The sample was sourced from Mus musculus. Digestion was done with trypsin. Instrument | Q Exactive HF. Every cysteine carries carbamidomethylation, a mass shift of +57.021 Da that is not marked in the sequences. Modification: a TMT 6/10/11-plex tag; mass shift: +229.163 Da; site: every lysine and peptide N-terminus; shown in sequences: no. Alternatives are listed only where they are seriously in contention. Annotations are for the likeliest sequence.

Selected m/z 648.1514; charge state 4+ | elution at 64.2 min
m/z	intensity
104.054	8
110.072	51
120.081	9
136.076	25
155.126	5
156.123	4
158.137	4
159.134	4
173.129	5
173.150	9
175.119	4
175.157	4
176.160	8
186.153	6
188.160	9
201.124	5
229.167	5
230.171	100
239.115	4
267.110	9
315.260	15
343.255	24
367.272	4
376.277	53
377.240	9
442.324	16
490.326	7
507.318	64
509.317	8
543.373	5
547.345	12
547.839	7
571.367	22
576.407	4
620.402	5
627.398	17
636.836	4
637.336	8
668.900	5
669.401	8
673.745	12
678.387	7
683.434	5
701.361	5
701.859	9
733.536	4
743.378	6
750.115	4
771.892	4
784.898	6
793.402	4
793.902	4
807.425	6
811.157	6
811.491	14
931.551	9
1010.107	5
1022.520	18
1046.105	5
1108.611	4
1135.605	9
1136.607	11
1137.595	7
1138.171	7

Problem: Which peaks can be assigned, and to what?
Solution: imm(M) = 104.054 | cleaved tag = 230.171 | a1 = 315.260 | b1 = 343.255 | y2(2+) = 367.272 | y1 = 376.277 | b2 = 442.324 | a3 = 543.373 | y5(2+) = 547.839 | b3 = 571.367 | b7(2+) = 627.398 | y7(2+) = 668.900 | y7(2+)+i = 669.401 | y11(3+) = 673.745 | PLKD internal = 683.434 | y2 = 733.536 | y11(2+) = 1010.107

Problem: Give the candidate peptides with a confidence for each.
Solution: IVEPLKDIETMEKK [confident, 99%]

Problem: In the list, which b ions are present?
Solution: b1, b2, b3 and b7.